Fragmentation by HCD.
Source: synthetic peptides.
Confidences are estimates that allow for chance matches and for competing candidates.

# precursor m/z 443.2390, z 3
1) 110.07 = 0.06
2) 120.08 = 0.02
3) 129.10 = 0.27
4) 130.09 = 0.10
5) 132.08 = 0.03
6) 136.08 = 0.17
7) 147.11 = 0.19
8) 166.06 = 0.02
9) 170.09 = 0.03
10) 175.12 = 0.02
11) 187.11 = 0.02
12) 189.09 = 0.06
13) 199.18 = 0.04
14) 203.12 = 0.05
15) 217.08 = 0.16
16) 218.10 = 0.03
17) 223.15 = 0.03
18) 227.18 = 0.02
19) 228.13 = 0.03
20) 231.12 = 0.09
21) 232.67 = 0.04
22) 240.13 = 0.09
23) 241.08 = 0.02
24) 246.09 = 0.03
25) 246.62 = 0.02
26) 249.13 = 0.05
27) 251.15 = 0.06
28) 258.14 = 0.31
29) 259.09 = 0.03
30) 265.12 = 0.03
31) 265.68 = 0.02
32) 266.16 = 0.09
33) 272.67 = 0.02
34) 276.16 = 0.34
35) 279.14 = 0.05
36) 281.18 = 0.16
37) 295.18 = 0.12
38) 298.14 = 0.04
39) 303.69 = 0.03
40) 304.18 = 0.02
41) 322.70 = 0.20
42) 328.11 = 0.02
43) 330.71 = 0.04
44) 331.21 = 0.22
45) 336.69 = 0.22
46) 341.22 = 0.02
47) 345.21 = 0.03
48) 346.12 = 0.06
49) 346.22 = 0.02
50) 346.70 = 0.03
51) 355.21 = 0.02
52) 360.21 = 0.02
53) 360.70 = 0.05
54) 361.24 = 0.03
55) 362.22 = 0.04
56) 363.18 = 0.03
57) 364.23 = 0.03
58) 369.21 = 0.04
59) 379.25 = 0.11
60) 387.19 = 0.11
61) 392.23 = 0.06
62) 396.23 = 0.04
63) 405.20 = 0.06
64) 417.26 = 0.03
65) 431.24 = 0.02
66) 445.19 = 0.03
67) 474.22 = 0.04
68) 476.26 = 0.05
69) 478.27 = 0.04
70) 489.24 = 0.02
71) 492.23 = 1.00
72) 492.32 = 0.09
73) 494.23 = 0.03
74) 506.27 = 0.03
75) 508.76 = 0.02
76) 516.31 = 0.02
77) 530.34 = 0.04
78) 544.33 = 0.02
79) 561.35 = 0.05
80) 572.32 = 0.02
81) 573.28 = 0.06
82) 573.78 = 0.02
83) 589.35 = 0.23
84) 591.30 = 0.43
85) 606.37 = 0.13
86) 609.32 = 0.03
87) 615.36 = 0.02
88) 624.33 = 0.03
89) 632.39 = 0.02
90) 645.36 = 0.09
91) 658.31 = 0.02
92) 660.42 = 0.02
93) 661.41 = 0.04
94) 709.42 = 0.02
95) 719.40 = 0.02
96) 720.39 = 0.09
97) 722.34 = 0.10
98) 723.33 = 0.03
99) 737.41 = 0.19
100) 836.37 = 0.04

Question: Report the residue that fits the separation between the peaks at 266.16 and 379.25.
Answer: The match is leucine or isoleucine (L/I): gap 113.09, residue mass 113.08.

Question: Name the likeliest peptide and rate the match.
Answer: KHLLNMVSEEK
Confidence: confident, 99%
Could also be: -

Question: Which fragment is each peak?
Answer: 110.07 is immonium H | 129.10 is y1-H2O | 130.09 is y1-NH3 | 147.11 is y1 | 187.11 is internal-VS | 189.09 is internal-SE-CO | 199.18 is internal-LL-CO | 217.08 is internal-SE | 218.10 is internal-NM-CO | 223.15 is internal-HL-CO | 227.18 is internal-LL | 228.13 is internal-LN | 241.08 is internal-EE-H2O | 246.09 is internal-NM | 246.62 is y4++ | 249.13 is b2-NH3 | 251.15 is internal-HL | 258.14 is y2-H2O | 259.09 is internal-EE | 266.16 is b2 | 276.16 is y2 | 295.18 is b5-NH3++ | 303.69 is b5++ | 328.11 is internal-SEE-H2O | 341.22 is internal-LLN | 346.12 is internal-SEE | 360.21 is b6-H2O++ | 360.70 is b6-NH3++ | 362.22 is b3-NH3 | 364.23 is internal-HLL | 369.21 is b6++ | 379.25 is b3 | 387.19 is y3-H2O | 405.20 is y3 | 474.22 is y4-H2O | 478.27 is internal-HLLN | 492.23 is y4 | 492.32 is b4 | 573.28 is y5-H2O | 589.35 is b5-NH3 | 591.30 is y5 | 606.37 is b5 | 709.42 is a6 | 719.40 is b6-H2O | 720.39 is b6-NH3 | 722.34 is y6 | 737.41 is b6